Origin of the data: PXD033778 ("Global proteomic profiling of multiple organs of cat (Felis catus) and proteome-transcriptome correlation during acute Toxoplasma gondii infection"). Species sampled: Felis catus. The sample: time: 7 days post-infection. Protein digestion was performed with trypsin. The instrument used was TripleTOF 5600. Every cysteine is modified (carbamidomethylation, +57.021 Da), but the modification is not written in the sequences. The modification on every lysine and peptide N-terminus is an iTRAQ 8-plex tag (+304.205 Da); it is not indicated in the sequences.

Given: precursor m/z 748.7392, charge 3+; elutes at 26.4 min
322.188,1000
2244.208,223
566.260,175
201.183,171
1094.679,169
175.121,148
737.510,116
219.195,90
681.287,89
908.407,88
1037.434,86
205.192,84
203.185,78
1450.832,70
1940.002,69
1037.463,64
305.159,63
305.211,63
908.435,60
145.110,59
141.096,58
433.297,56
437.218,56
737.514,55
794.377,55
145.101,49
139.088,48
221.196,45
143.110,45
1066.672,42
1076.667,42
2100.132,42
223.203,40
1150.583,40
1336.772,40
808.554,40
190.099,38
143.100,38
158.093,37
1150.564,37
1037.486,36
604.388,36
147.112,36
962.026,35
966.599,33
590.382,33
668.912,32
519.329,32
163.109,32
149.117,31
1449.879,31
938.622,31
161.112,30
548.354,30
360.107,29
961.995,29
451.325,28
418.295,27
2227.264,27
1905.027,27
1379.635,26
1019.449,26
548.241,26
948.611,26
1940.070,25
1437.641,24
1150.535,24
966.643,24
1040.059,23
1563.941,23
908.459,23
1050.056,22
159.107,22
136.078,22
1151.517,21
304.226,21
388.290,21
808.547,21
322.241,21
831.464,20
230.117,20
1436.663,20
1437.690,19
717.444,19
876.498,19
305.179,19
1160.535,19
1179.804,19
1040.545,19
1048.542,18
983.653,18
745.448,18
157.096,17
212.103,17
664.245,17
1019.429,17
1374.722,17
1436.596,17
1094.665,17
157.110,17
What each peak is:
175.12  y1
322.19  y2
437.22  y3
566.26  y4
681.29  y5
794.38  y6
908.41  y7
1037.46  y8
1150.54  y9
1379.64  y11
1436.66  y12
737.51  b1
808.55  b2
433.30  b3++
1094.68  b5
604.39  b6++
668.91  b7++
1450.83  b8
1563.94  b9
962.03  b12++
157.11  y1-H2O
158.09  y1-NH3
305.16  y2-NH3
548.24  y4-H2O
664.25  y5-NH3
1019.45  y8-H2O
948.61  b4-H2O
1076.67  b5-H2O
831.46  b10-NH3++
1905.03  b12-H2O
2244.21  precursor
212.10  TQ-H2O internal
230.12  TQ internal
360.11  DED internal
Interpretation: KAGTQIENIDEDFR [99%]
Molecular formula: C83[13C]14H158N26[15N]2O32 | Precursor mass error: -2.2 ppm | Backbone bonds with an ion: 12 of 13 | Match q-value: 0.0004 | From protein: Actinin alpha 4 (ACTN4, A0ABI8AA22) | Protein positions: 179-192 | Precursor neutral mass: 2243.196 Da | Stretches of unproven order: T4-Q5